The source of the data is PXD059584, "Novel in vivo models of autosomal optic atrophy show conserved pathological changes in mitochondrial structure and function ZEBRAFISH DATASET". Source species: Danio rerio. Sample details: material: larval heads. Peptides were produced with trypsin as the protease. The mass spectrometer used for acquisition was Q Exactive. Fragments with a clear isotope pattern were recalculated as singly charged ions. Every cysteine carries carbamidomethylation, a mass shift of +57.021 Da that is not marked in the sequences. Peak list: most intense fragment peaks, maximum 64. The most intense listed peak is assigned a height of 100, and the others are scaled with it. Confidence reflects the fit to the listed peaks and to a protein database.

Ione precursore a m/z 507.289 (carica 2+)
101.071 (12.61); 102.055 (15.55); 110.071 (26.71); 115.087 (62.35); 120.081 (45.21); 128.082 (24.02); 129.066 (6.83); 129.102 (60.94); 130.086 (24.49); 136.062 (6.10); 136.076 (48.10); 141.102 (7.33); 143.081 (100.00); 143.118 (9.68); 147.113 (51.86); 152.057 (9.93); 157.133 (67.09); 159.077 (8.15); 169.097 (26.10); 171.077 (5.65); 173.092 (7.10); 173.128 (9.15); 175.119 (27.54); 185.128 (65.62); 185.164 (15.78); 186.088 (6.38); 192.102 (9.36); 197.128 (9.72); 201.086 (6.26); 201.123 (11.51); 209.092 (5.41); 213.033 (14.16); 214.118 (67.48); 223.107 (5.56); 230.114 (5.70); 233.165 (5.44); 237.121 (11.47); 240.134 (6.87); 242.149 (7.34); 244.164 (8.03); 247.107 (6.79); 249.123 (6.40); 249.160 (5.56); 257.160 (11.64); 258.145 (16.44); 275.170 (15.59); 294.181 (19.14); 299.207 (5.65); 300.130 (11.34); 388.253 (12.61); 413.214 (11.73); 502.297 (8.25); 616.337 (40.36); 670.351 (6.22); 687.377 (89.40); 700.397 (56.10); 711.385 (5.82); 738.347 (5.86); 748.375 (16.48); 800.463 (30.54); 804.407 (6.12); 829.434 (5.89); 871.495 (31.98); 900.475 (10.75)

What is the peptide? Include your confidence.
{"AAALANNLQK": 0.99}

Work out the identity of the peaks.
101.071 -> immonium Q, 115.087 -> a2, 129.102 -> y1-18, 130.086 -> y1-17, 143.081 -> b2, 147.113 -> y1, 157.133 -> internal AL-28, 185.128 -> internal AL, 186.088 -> internal AN, 214.118 -> b3, 242.149 -> internal LQ, 257.160 -> y2-18, 258.145 -> y2-17, 275.170 -> y2, 300.130 -> internal ANN, 388.253 -> y3, 413.214 -> internal LANN, 502.297 -> y4, 616.337 -> y5, 670.351 -> y6-17, 687.377 -> y6, 800.463 -> y7, 871.495 -> y8

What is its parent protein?
RNA-binding motif protein 39a (rbm39a, Q803H1), residues 231 to 240.

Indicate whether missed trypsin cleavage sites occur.
None were missed.

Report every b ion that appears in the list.
b2 and b3.

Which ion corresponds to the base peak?
m/z 143.081 is assigned as b2, that is, the first 2 residues (AA), charge 1+.